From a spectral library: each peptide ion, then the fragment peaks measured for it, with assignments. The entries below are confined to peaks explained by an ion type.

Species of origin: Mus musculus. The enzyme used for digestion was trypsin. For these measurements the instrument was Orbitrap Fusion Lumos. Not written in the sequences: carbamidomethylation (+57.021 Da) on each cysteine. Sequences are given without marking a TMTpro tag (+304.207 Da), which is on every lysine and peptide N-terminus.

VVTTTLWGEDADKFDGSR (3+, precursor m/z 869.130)
BEGIN PEAKS
[120.081, 17] imm(F)
[158.092, 12] y1-NH3
[159.092, 22] imm(W)
[175.119, 36] y1
[201.123, 7] internal VT
[301.162, 7] y3-H2O
[305.215, 42] whole tag
[319.173, 100] y3
[376.288, 28] a1
[404.283, 64] b1
[434.200, 6] y4
[503.352, 29] b2
[581.268, 7] y5
[586.388, 6] b3-H2O
[604.399, 13] b3
[687.436, 9] b4-H2O
[705.446, 12] b4
[788.484, 22] b5-H2O
[806.494, 17] b5
[901.567, 8] b6-H2O
[919.577, 8] b6
[1013.569, 31] y6
[1043.511, 20] y16-NH3^2+
[1199.632, 23] y8
[1314.659, 7] y9
[1500.721, 19] y11
[1686.797, 17] y12
END PEAKS
How sure: high

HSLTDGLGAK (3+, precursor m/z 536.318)
BEGIN PEAKS
[110.071, 29] imm(H)
[217.082, 7] internal TD
[221.640, 30] b1^2+
[274.103, 10] internal TDG
[305.214, 33] whole tag
[372.222, 7] b4^2+
[414.278, 14] a1
[442.273, 48] b1
[451.320, 85] y1
[501.310, 21] a2
[505.330, 41] y2-NH3
[511.294, 46] b2-H2O
[522.357, 27] y2
[529.305, 100] b2
[579.378, 79] y3
[614.394, 30] a3
[624.378, 17] b3-H2O
[642.389, 20] b3
[692.462, 6] y4
[725.426, 23] b4-H2O
[749.483, 8] y5
[840.453, 17] b5-H2O
[858.463, 28] b5
[897.475, 19] b6-H2O
[915.485, 49] b6
END PEAKS
How sure: high

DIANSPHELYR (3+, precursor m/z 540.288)
BEGIN PEAKS
[110.071, 80] imm(H)
[136.076, 33] imm(Y)
[158.092, 15] y1-NH3
[175.119, 45] y1
[207.124, 14] internal PH-CO
[235.119, 32] internal PH
[239.114, 8] internal HE-CO
[267.109, 18] internal HE
[305.214, 50] whole tag
[321.154, 14] y2-NH3
[338.182, 12] y2
[364.161, 12] internal PHE
[407.713, 9] y6^2+
[420.241, 100] b1
[451.266, 39] y3
[505.330, 14] a2
[533.325, 88] b2
[580.309, 60] y4
[604.362, 73] b3
[690.410, 8] a4
[700.341, 11] y5-NH3
[717.367, 88] y5
[718.405, 35] b4
[787.425, 9] b5-H2O
[805.436, 13] b5
[814.420, 69] y6
[901.451, 23] y7
[998.472, 10] y8-NH3
[1015.494, 16] y8
[1069.498, 8] y9-NH3
[1086.531, 24] y9
[1199.614, 8] y10
END PEAKS
How sure: high

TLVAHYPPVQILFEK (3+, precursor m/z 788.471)
BEGIN PEAKS
[110.071, 45] imm(H)
[120.081, 13] imm(F)
[136.076, 13] imm(Y)
[167.118, 5] internal PP-CO
[169.133, 9] internal PV-CO
[195.113, 5] internal PP
[197.128, 8] internal PV
[214.155, 4] internal QI-CO
[242.150, 4] internal QI
[294.181, 10] internal PPV
[305.214, 26] whole tag
[325.187, 14] internal PVQ
[406.262, 22] b1
[422.240, 37] internal PPVQ
[451.320, 44] y1
[519.346, 32] b2
[535.324, 14] internal PPVQI
[580.362, 15] y2
[590.419, 7] a3
[618.414, 58] b3
[648.408, 6] internal PPVQIL
[689.451, 100] b4
[727.431, 23] y3
[798.515, 18] a5
[826.510, 43] b5
[840.515, 15] y4
[953.599, 5] y5
[961.576, 6] a6
[989.573, 16] b6
[1081.651, 5] y6
[1374.829, 11] y9
END PEAKS
How sure: high

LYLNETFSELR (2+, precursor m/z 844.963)
BEGIN PEAKS
[120.081, 27] imm(F)
[136.075, 25] imm(Y)
[158.092, 21] y1-NH3
[175.119, 76] y1
[217.082, 11] internal SE
[226.082, 9] internal NE-H2O
[228.134, 8] internal LN
[244.092, 13] internal NE
[249.160, 9] internal YL-CO
[271.176, 25] y2-NH3
[277.155, 13] internal YL
[288.203, 90] y2
[305.214, 61] whole tag
[357.176, 8] internal LNE
[390.304, 51] a1
[391.197, 6] internal YLN
[417.245, 5] y3
[418.298, 100] b1
[487.250, 5] y4-NH3
[504.277, 13] y4
[553.366, 11] a2
[581.362, 54] b2
[651.346, 9] y5
[666.453, 6] a3
[694.445, 34] b3
[752.394, 19] y6
[808.488, 26] b4
[881.436, 18] y7
[995.482, 6] y8
[1108.562, 14] y9
[1271.625, 42] y10
END PEAKS
How sure: high